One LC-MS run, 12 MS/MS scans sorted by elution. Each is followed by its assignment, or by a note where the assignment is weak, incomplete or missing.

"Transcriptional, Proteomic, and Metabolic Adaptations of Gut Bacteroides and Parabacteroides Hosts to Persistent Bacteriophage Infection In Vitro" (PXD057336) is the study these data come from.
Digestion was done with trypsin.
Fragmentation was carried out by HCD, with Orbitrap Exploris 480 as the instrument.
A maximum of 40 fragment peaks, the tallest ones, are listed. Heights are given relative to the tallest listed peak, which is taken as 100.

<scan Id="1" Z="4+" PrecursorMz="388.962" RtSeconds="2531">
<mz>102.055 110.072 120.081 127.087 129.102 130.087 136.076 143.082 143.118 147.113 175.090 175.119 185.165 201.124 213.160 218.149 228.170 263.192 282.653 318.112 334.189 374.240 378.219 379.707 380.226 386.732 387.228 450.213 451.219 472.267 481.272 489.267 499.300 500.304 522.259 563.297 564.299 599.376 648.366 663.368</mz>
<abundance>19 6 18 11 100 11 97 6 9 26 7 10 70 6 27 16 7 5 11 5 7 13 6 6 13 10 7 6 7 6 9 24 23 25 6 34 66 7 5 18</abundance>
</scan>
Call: no confident match
Precursor neutral mass: 1551.819 Da

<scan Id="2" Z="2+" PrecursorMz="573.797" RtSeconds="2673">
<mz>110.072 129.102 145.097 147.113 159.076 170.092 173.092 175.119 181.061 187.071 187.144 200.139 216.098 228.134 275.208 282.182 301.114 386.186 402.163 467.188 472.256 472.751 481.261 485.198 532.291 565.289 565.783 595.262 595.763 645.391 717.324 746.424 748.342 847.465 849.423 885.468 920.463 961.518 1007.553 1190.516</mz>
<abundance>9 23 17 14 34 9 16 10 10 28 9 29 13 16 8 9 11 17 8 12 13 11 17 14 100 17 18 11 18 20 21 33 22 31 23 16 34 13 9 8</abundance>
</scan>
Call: not identified
Precursor neutral mass: 1145.579 Da

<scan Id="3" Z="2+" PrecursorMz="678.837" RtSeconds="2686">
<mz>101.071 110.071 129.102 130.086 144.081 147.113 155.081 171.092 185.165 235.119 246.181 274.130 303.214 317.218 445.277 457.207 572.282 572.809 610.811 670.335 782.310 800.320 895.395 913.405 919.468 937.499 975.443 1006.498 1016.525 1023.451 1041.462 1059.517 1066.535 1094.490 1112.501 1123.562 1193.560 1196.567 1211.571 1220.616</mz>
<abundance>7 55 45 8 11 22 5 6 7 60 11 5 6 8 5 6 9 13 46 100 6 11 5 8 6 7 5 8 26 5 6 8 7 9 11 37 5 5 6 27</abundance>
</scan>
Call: not identified
Precursor neutral mass: 1355.659 Da
Seems to contain ions of: HPGESEYLQAVK (2+, m/z 679.34): 147.113 (y1) | 235.119 (b2) | 246.181 (y2) | 317.218 (y3) | 445.277 (y4) | 800.320 (b7) | 913.405 (b8) | 937.499 (y8) | 1041.462 (b9) | 1066.535 (y9) | 1112.501 (b10) | 1123.562 (y10) | 1211.571 (b11) | 1220.616 (y11)

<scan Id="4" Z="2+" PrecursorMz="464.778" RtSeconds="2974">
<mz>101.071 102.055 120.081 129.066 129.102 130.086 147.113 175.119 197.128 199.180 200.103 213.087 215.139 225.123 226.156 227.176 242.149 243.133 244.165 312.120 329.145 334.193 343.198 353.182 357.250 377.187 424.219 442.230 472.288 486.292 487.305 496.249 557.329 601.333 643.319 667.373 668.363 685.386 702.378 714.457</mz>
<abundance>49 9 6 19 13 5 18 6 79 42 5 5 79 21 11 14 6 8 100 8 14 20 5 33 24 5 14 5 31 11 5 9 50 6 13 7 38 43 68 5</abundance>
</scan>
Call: LITEPISR, fair
Precursor neutral mass: 927.541 Da
Interpreted peaks: 102.055 (immonium E) | 175.119 (y1) | 199.180 (a2) | 227.176 (b2) | 472.288 (y4) | 601.333 (y5) | 702.378 (y6)
Likely interfering peptide: EIQAELPK (2+, m/z 464.26): 147.113 (y1) | 243.133 (b2) | 244.165 (y2) | 357.250 (y3) | 442.230 (b4) | 486.292 (y4) | 557.329 (y5) | 685.386 (y6)

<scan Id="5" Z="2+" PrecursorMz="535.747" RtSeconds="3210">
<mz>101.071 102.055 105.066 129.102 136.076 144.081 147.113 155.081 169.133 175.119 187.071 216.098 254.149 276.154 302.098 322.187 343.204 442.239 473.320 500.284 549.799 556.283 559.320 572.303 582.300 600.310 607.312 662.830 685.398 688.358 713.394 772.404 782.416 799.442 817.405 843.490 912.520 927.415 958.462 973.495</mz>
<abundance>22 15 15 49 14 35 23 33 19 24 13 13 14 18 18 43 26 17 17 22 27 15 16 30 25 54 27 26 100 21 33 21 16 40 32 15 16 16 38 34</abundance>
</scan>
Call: no peptide assigned
Precursor neutral mass: 1069.479 Da

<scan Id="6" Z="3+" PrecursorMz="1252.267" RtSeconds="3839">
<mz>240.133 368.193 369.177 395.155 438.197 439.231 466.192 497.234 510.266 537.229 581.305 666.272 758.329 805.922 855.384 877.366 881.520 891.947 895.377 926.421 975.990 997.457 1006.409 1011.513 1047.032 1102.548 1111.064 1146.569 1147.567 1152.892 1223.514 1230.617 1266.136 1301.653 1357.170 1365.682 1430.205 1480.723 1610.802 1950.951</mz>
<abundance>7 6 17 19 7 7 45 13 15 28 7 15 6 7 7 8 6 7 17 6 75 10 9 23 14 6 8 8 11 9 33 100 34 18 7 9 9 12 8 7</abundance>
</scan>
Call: unknown
Precursor neutral mass: 3753.779 Da

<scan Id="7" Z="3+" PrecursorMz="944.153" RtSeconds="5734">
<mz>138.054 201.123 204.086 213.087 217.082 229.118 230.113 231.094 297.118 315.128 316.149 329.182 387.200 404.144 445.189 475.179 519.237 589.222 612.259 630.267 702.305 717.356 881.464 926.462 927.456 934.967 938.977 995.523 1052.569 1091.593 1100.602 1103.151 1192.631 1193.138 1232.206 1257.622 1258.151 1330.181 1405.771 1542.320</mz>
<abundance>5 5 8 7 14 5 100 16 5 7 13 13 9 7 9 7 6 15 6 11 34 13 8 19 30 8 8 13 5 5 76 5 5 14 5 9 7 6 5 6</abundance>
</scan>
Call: not identified
Precursor neutral mass: 2829.437 Da

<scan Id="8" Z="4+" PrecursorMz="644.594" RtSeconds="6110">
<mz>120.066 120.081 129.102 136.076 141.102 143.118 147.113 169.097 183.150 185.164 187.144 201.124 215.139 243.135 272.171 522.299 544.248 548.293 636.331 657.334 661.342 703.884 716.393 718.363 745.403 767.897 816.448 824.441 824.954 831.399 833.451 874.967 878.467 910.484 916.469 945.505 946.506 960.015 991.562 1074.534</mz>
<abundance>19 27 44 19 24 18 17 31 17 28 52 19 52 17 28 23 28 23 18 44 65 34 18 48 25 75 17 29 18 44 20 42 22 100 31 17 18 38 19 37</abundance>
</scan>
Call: unidentified
Precursor neutral mass: 2574.347 Da

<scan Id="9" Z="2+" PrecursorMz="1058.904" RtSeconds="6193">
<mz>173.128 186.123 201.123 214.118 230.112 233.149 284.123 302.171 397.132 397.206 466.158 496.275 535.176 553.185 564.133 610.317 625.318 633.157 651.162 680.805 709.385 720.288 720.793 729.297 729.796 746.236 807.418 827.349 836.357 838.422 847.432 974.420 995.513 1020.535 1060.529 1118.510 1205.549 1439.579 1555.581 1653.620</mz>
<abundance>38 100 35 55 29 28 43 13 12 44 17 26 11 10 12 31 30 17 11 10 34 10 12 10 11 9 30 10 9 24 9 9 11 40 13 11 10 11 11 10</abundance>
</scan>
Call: unidentified
Precursor neutral mass: 2115.793 Da

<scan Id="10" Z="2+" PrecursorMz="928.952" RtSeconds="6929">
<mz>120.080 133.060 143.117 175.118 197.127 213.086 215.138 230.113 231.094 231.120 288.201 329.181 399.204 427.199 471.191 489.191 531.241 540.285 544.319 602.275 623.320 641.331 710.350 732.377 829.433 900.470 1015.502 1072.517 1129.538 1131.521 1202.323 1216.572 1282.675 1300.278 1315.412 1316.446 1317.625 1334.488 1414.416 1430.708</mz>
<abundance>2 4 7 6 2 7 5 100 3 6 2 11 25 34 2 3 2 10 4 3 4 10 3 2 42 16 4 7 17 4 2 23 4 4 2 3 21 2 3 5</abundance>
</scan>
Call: no confident match
Precursor neutral mass: 1855.889 Da

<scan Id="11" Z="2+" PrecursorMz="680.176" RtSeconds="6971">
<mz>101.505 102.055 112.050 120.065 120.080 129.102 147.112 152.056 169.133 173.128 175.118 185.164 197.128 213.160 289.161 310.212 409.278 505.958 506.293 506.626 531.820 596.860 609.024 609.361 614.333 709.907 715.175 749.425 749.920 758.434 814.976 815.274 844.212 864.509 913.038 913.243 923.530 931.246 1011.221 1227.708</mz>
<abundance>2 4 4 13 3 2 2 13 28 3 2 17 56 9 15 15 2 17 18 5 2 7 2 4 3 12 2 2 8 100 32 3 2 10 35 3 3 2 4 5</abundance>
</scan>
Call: no confident match
Precursor neutral mass: 1358.337 Da

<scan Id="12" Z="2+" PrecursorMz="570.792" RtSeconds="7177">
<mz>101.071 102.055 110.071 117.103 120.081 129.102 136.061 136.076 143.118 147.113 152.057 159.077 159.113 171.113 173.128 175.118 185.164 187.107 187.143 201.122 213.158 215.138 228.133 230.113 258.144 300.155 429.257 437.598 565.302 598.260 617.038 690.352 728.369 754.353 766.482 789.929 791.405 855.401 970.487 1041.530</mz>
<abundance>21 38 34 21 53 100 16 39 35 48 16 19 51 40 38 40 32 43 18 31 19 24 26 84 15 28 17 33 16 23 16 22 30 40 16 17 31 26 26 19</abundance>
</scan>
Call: not identified
Precursor neutral mass: 1139.569 Da